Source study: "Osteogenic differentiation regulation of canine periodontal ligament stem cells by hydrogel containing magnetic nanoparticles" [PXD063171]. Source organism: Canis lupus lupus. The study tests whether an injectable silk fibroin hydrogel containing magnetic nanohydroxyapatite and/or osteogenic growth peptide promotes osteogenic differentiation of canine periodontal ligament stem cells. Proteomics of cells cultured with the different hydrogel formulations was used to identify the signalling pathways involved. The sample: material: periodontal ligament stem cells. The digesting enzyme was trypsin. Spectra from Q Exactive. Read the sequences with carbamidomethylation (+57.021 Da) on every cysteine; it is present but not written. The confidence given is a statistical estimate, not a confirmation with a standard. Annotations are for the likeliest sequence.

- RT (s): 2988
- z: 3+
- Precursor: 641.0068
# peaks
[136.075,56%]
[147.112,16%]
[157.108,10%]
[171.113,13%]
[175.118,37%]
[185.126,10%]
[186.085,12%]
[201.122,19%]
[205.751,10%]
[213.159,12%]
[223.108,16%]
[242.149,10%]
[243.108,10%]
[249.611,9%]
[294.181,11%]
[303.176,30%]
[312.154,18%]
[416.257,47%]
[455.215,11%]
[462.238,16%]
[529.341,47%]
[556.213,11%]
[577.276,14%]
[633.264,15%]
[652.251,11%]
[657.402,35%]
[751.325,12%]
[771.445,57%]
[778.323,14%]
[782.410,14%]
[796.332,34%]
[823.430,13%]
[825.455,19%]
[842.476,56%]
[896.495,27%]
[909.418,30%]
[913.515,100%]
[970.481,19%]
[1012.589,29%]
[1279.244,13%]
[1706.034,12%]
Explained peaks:
* 136.075 = Imm-Y
* 157.108 = y1-H2O
* 171.113 = int VA
* 175.118 = y1
* 186.085 = int AN
* 213.159 = int VL
* 223.108 = a2
* 242.149 = int QI
* 243.108 = int NQ
* 303.176 = y2
* 416.257 = y3
* 529.341 = y4
* 657.402 = y5
* 771.445 = y6
* 778.323 = b7-H2O
* 796.332 = b7
* 825.455 = y7-NH3
* 842.476 = y7
* 896.495 = y8-NH3
* 909.418 = b8
* 913.515 = y8
* 1012.589 = y9
Peptide: YSSTEEVLVAANQIIQR (confidence 0.99)
Modifications: none
Calculated monoisotopic mass: 1919.9953 Da
Bonds covered: 10 of 16
From protein: Integrin alpha-1 (ITGA1, A0A8C0R9C3)
Organism: Canis lupus
Neutral mass: 1919.999 Da
Order taken from the database: Y1-V7